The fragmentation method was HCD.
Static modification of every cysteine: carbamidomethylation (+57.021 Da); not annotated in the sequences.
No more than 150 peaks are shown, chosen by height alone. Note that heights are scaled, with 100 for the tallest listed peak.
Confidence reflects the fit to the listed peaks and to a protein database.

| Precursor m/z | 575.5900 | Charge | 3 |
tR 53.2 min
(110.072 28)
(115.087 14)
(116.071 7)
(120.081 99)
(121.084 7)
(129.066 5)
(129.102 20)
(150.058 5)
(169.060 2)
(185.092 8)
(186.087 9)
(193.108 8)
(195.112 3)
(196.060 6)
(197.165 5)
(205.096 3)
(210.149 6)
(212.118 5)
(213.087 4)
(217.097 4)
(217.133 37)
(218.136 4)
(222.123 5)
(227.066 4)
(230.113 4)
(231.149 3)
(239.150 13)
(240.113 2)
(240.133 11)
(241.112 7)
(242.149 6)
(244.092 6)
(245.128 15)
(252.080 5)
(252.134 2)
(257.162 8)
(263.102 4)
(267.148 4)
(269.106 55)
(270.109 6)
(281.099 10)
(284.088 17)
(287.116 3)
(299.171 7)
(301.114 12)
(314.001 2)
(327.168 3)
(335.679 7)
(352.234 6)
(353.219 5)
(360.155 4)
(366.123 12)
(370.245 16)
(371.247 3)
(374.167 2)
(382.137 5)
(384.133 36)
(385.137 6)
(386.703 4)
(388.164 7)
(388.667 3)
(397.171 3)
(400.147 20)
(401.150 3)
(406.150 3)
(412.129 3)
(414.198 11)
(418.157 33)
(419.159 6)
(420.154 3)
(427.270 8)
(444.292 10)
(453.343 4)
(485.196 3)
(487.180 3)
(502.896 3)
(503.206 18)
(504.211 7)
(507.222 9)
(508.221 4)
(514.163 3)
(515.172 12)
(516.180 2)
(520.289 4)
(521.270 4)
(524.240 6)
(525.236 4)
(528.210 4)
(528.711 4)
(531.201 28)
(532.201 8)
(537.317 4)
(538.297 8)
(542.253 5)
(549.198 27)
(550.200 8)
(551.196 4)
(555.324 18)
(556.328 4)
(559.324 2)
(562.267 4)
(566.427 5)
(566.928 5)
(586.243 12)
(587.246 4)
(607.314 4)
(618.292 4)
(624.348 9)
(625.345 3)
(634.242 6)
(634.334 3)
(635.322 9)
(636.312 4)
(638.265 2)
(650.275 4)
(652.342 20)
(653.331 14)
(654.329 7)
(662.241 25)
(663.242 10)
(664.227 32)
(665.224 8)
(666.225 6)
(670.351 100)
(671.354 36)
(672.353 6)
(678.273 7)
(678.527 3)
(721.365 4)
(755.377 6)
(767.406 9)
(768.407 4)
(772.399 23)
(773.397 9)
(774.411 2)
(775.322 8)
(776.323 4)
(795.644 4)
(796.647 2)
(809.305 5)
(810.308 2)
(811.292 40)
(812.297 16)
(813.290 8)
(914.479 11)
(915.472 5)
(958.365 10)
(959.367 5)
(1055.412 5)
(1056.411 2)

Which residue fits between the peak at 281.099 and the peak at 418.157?
Peak-to-peak difference 137.058; matches histidine (H), residue mass 137.059.

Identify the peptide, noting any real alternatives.
1. KQLGQDPFFDMHMM, very high

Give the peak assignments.
110.072	imm(H)
120.081	b2-H2O^2+
150.058	y1
185.092	int(DP-CO)
186.087	int(GQ)
213.087	int(DP)
217.133	int(PF-CO)
218.136	int(PF-CO) isotope
239.150	b2-H2O
240.133	b2-NH3
241.112	int(MH-CO)
242.149	int(QL)
244.092	int(QD)
245.128	int(PF)
257.162	b2
263.102	int(FD)
269.106	int(MH)
270.109	int(MH) isotope
281.099	y2
299.171	int(QLG)
301.114	int(GQD)
327.168	b6-NH3^2+
335.679	b6^2+
352.234	b3-H2O
353.219	b3-NH3
360.155	int(DPF)
370.245	b3
371.247	b3 isotope
384.133	int(DMH)
385.137	int(DMH) isotope
400.147	y3-H2O
401.150	y3-H2O isotope
406.150	y6^2+
414.198	int(LGQD)
418.157	y3
419.159	y3 isotope
427.270	b4
507.222	int(DPFF)
508.221	int(DPFF) isotope
515.172	int(DMHM)
516.180	int(DMHM) isotope
528.210	y8^2+
528.711	y8^2+ isotope
531.201	int(FDMH)
532.201	int(FDMH) isotope
537.317	b5-H2O
538.297	b5-NH3
549.198	y4
550.200	y4 isotope
555.324	b5
556.328	b5 isotope
638.265	int(PFFDM)
652.342	b6-H2O
653.331	b6-NH3
654.329	b6-NH3 isotope
664.227	y5
665.224	y5 isotope
666.225	y5 2nd isotope
670.351	b6
671.354	b6 isotope
672.353	b6 2nd isotope
678.273	y11^2+
767.406	b7
768.407	b7 isotope
775.322	int(PFFDMH)
776.323	int(PFFDMH) isotope
811.292	y6
812.297	y6 isotope
914.479	b8
958.365	y7
959.367	y7 isotope
1055.412	y8
1056.411	y8 isotope

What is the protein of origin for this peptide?
Ribulose-phosphate 3-epimerase (RPE, Q96AT9), residues 59 to 72; the same sequence is also encoded elsewhere (other genes: 1).

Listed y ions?
y1, y2, y3, y4, y5, y6, y7, y8 and y11.

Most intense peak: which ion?
The signal at m/z 670.351 corresponds to b6, namely the first 6 residues (KQLGQD), charge 1+.